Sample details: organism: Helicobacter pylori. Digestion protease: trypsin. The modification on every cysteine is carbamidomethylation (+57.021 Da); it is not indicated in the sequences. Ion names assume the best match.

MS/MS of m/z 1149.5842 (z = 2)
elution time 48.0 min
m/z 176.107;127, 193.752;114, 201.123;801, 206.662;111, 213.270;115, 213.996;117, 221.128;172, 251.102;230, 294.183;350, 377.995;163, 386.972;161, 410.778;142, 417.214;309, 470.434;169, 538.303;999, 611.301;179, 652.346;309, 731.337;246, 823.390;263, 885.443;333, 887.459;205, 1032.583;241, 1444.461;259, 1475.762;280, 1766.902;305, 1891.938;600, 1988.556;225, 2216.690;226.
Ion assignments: 251.102 a2; 294.183 y2; 417.214 internal PYGV; 538.303 y4; 652.346 y5; 823.390 b7; 1032.583 y9; 1475.762 y13; 1891.938 y17
Peptide: DYKPYGVAQDEPAVLNPFFK (0.90)
Modifications: none | Elemental formula: C109H156N24O31 | Theoretical neutral mass: 2297.1368 Da | Mass error: +7.4 ppm | Cleavages seen: 6 of 19 | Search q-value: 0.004 | Neutral mass: 2297.154 Da | Order taken from the database: D1-K3, P4-V7, A8-E11, P12-L15, P17-F18, F19-K20